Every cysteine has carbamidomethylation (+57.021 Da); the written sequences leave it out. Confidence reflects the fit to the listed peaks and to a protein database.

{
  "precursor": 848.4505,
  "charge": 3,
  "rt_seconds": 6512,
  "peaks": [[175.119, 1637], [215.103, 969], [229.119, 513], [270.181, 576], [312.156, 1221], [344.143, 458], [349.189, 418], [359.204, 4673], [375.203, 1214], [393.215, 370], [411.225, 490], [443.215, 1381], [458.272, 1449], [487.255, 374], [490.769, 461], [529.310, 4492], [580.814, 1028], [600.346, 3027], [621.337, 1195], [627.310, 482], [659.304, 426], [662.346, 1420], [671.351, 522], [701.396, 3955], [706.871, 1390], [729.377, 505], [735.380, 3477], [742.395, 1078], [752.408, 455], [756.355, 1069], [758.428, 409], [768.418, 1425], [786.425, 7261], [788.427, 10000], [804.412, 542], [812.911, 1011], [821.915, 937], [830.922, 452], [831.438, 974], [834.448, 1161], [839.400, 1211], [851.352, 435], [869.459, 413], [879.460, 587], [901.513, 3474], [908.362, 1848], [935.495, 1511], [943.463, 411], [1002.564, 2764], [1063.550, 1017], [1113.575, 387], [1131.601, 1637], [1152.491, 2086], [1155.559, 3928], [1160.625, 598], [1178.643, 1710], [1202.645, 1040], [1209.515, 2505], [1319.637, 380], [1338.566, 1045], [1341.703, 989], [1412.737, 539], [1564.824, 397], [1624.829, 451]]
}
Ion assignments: y8 = 788.427, b7 = 786.425, y5 = 529.310, y7 = 701.396, y9 = 901.513, y6 = 600.346, y10 = 1002.564, b11 = 1178.643, y1 = 175.119, y11 = 1131.601, b7-18 = 768.418, b12-18(2+) = 662.346, b13(2+) = 706.871, y12 = 1202.645, b11-18(2+) = 580.814, b15-18(2+) = 812.911, b12 = 1341.703, b15(2+) = 821.915, b11-18 = 1160.625, y17(2+) = 879.460, b13 = 1412.737, b12(2+) = 671.351, PPPTYA internal = 627.310, b9(2+) = 490.769, b15-18 = 1624.829, PPTYAE internal = 659.304, b16-18(2+) = 869.459, a7 = 758.428, TPPP internal = 393.215
Candidate: RPLGNFTPPPTYAETLSTAPVASR, confident, 99%
Theoretical neutral mass: 2542.3180 Da | Error: +4.6 ppm | Bond coverage: 12 of 23 | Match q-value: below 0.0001 | Protein match: Synaptopodin (Synpo, Q8CC35) | Organism: Mus musculus
Likely interfering peptide: GLVEPVDVVDNADGTQTVNYVPSR [z=3] - b3 = 270.181, y3 = 359.204, y4 = 458.272, y5 = 621.337, y6 = 735.380, y7 = 834.448, y8 = 935.495, y9 = 1063.550

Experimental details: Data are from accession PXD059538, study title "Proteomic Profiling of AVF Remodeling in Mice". organism=Mus musculus. Conditions of this sample: material: inferior vena cava tissue; time: postoperative day 7. The peptides result from digestion with trypsin. Acquisition was done on Q Exactive HF.